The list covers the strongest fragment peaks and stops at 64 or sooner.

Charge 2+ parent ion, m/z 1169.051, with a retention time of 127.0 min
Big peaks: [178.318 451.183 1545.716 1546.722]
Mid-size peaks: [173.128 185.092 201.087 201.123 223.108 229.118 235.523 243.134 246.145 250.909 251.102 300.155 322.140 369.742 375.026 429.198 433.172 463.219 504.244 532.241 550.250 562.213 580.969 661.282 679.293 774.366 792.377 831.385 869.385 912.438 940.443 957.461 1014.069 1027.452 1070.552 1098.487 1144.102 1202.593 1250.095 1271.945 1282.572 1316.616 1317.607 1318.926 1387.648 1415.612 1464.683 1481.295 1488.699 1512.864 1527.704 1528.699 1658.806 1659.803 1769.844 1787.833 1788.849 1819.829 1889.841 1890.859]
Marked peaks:
246.145  y2 +NL
957.461  y9
1070.552  y10 +I
1316.616  y12 +DM
1387.648  y13 +A
1488.699  y14 +T
1545.716  y15 +G
1658.806  y16 +L
1787.833  y17 +E
251.102  b2 +SY
322.140  b3 +A
451.183  b4 +E
550.250  b5 +V
679.293  b6 +E
792.377  b7 +L
229.118  y2-17
940.443  y9-17
1527.704  y15-18
1528.699  y15-17
1769.844  y17-18
433.172  b4-18
532.241  b5-18
661.282  b6-18
774.366  b7-18
831.385  b8-18
223.108  a2
201.087  int. AE
243.134  int. EL
300.155  int. AEV
429.198  int. AEVE
463.219  int. YAEV
1546.722  y15 iso1
1788.849  y17 iso1
Proposed peptide: SYAEVELGTADMIHTAEATTNL (confidence 0.99)
Formula: C99H157N25O38S; Calculated mass: 2336.0842 Da; Matched intensity: 59%; Backbone bonds with an ion: 12 of 21; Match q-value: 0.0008; Protein match: IgGFc-binding protein (FCGBP, Q9Y6R7); Residues: 392-413; Protein's organism: Homo sapiens; Observed mass: 2336.087 Da; Stretches of unproven order: S1-Y2, D11-M12, H14-T20, N21-L22

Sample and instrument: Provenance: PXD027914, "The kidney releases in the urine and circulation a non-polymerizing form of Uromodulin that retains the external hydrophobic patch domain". Material from Homo sapiens was analysed. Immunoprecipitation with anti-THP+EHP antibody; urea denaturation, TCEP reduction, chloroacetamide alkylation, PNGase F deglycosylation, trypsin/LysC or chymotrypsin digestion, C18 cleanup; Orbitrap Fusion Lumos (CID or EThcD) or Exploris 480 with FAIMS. Recorded for this sample: method: Orbitrap Fusion Lumos, chymotrypsin digest, EThcD. Enzymatic digestion was performed using chymotrypsin. Acquired with HCD fragmentation.